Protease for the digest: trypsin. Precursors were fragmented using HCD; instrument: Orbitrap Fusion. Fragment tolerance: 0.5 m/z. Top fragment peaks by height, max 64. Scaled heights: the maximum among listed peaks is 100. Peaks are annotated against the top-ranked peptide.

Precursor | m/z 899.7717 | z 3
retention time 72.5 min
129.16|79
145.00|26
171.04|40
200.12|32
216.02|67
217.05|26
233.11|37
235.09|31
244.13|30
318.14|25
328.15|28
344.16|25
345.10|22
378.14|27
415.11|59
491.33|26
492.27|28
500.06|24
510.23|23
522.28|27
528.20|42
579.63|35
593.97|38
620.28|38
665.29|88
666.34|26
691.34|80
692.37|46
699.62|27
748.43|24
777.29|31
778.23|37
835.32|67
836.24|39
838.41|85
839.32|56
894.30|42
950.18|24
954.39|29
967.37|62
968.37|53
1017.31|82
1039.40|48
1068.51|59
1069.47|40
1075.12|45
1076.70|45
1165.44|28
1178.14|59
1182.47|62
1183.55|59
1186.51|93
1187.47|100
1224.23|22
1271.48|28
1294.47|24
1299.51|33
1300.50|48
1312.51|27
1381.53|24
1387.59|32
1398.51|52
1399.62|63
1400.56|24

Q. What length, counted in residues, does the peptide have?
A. Its length is 25 residues.

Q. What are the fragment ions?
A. 378.14 (y3), 491.33 (y4), 620.28 (y5), 691.34 (y6), 838.41 (y7), 967.37 (y8), 1068.51 (y9), 1182.47 (y10), 1398.51 (y12), 699.62 (y12^2+), 1017.31 (y18^2+), 145.00 (b2), 216.02 (b3), 344.16 (b4), 415.11 (b5), 528.20 (b6), 665.29 (b7), 1186.51 (b12), 593.97 (b12^2+), 1299.51 (b13), 1165.44 (y10-NH3), 1294.47 (y11-NH3), 1381.53 (y12-NH3), 510.23 (b6-H2O), 954.39 (a10), 1039.40 (b11 or b20^2+), 666.34 (b7 iso1), 692.37 (y6 iso1), 839.32 (y7 iso1), 1069.47 (y9 iso1)

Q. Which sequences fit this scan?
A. SGAQAIHPGYGFLSENTEFAELCKK
Estimated probability: 0.99

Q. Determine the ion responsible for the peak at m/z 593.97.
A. m/z 593.97 is assigned as b12^2+, that is, the first 12 residues (SGAQAIHPGYGF), charge 2+.

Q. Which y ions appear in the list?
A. y3, y4, y5, y6, y7, y8, y9, y10, y12 and y18.

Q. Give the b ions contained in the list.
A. b2, b3, b4, b5, b6, b7, b12 and b13.

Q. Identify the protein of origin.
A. Methylcrotonoyl-CoA carboxylase subunit alpha, mitochondrial (mccc1.S, Q6GMB7), residues 114 to 138; number of other genes with the same peptide: 1.